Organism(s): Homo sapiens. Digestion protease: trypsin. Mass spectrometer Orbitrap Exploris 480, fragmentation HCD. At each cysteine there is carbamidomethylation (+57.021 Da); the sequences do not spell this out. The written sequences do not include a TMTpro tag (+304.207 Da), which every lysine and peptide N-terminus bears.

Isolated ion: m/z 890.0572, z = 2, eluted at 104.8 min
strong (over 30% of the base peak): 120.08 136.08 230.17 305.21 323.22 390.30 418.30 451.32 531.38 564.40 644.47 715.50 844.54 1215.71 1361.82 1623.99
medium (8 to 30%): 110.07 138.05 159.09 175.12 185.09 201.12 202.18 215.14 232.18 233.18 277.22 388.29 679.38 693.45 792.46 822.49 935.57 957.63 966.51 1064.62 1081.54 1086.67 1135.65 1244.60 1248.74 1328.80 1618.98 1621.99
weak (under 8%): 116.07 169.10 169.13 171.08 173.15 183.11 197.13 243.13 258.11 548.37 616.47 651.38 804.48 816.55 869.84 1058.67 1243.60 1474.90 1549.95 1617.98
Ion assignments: 215.14 is int. EL-CO; 243.13 is int. EL; 305.21 is tag ion; 390.30 is a1; 418.30 is b1; 451.32 is y1; 531.38 is b2; 564.40 is y2; 616.47 is a3; 644.47 is b3; 693.45 is y3; 715.50 is b4; 804.48 is y4-H2O; 816.55 is a5; 822.49 is y4; 844.54 is b5; 935.57 is y5; 957.63 is b6; 1058.67 is a7; 1064.62 is y6; 1086.67 is b7; 1135.65 is y7; 1215.71 is b8; 1248.74 is y8; 1328.80 is b9; 1361.82 is y9
Best match: ILLAELEQ[Deamidated]LK (0.99)
Formula: C70[13C]14H145N13[15N]4O23
Calculated mass: 1778.1050 Da
From protein: Vimentin (VIM, P08670)
Protein positions: 130-139
Precursor neutral mass: 1778.100 Da
Residues whose order the peaks leave open: none